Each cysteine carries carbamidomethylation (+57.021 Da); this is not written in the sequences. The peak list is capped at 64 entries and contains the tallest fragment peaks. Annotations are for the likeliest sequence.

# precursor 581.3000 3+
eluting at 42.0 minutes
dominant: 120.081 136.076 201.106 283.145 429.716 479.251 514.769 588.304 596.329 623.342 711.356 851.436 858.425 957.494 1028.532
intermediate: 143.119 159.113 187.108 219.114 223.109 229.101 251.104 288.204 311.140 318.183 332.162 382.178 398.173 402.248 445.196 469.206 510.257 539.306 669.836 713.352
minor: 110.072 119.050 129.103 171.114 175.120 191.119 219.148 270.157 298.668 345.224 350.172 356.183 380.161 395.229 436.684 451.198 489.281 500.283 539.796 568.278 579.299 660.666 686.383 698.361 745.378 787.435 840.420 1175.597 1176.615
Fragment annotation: y(1) at 175.120; y(4) at 596.329; y(4)++ at 298.668; y(5) at 711.356; y(5)++ at 356.183; y(6) at 858.425; y(6)++ at 429.716; y(7) at 957.494; y(7)++ at 479.251; y(8) at 1028.532; y(8)++ at 514.769; y(6)-H2O at 840.420; H immonium at 110.072; F immonium at 120.081
Sequences that fit: {"(carb)-DTVLELAVFDQHRR": "fairly high, 90%"}
Molecular formula: C75H120N24O24; Theoretical neutral mass: 1740.8907 Da; Error: -7.2 ppm; Matched intensity: 37%; Protein's organism: Homo sapiens; Measured neutral mass: 1740.878 Da; Stretches of unproven order: D1-L6, Q11-R13

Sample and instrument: The sample comes from Homo sapiens. Protein digestion was performed with trypsin. Precursor fragmentation: HCD.